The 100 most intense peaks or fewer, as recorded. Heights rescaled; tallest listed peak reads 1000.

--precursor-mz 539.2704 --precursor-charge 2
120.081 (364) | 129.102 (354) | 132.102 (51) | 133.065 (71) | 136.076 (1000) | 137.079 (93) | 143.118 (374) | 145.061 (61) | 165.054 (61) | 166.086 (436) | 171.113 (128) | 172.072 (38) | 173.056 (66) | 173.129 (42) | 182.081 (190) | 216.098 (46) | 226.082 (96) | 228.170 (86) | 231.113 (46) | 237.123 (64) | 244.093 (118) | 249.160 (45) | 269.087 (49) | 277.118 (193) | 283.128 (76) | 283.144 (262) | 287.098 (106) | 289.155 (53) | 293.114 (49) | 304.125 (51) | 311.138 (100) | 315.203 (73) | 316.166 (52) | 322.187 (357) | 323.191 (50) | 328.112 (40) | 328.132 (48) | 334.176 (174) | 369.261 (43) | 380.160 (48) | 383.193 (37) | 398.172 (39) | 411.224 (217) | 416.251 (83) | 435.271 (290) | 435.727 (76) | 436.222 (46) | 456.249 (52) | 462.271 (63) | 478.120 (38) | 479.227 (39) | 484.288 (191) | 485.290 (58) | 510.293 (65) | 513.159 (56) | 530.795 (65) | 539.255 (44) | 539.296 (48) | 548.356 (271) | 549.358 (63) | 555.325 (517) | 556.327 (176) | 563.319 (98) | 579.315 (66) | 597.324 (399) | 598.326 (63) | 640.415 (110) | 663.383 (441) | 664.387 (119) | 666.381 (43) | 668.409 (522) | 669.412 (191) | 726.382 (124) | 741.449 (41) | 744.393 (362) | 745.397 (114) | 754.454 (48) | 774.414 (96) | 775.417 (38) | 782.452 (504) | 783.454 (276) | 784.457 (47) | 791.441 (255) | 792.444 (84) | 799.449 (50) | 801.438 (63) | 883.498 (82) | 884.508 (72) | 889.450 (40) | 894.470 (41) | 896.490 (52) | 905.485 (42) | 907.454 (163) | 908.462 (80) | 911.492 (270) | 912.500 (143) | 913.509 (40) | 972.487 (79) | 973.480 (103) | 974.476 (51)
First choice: DGNQDLIRF (99%)
Elemental formula: C46H72N14O16
Backbone bonds with an ion: 7 of 8
Protein match: Isocitrate dehydrogenase [NADP], mitochondrial (IDH2, P48735)
Species: Homo sapiens
Residues whose order the peaks leave open: D1-G2
Peaks accounted for: F immonium at 120.081, a2+ at 145.061, y1+ at 166.086, b2+ at 173.056, b3-H2O+ at 269.087, b3+ at 287.098, y2+ at 322.187, y2+ isotope at 323.191, y3+ at 435.271, b5-NH3+ at 513.159, y4+ at 548.356, y4+ isotope at 549.358, y5+ at 663.383, y5+ isotope at 664.387, y6-NH3+ at 774.414, y6-NH3+ isotope at 775.417, y6+ at 791.441, y6+ isotope at 792.444, y7+ at 905.485

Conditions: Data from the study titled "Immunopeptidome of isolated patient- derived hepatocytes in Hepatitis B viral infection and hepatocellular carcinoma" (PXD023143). Source organism: Homo sapiens. The peptides went into the measurement without being digested by a protease. Mass spectrometer: Orbitrap Fusion Lumos. Fragmentation method: HCD.